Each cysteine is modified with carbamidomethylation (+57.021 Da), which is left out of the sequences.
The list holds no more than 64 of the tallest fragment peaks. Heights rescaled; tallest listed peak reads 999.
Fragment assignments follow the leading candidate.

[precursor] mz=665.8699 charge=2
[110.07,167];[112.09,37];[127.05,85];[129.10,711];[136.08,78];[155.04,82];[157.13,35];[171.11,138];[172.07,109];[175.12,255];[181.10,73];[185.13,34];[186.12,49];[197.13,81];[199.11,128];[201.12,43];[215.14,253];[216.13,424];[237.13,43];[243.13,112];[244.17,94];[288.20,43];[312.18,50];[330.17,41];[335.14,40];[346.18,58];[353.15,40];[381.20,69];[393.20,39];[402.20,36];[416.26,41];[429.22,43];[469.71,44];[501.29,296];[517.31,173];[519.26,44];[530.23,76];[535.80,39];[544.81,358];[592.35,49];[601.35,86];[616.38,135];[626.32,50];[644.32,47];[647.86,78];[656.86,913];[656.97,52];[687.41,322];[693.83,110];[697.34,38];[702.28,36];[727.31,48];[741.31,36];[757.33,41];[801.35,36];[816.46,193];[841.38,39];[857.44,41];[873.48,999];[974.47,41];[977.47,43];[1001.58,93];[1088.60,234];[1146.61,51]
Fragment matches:
y1: 175.12
y2: 288.20
y4: 416.26
y5: 517.31
y6: 616.38
y7: 687.41
y8: 816.46
y9: 873.48
y10: 1001.58
y10^2: 501.29
y11: 1088.60
y11^2: 544.81
y12^2: 601.35
b2: 243.13
b3: 330.17
b6: 644.32
y11-H2O^2: 535.80
y12-H2O^2: 592.35
b6-H2O: 626.32
b7-H2O: 697.34
a2: 215.14
p-H2O^2: 656.86
int. AV: 171.11
int. KG: 186.12
int. LS: 201.12
int. SK: 216.13
int. SKGE: 402.20
immonium R-NH3: 112.09
Proposed peptide: ELSKGEAVTAGLR
Estimated probability: 99%
Chemical formula: C56H99N17O20
Share of listed intensity explained: 66%
Protein: C-CAP/cofactor C-like domain-containing protein (AXG93_613s1030, A0A176VNS2)
Protein positions: 309-321
Species: Marchantia polymorpha
Residues whose order the peaks leave open: A10-G11

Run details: Sample species: Marchantia polymorpha. Conditions of this sample: run type: fraction series; material: thallus with rhizoids; pooled conditions: Tak-1, Tak-2, Mpfer-1, Mpmri-1; extract: strong cation exchange fractionation; fraction: SCX fraction 7. The proteins underwent trypsin digestion. MS instrument: Q Exactive Plus | fragmentation: HCD.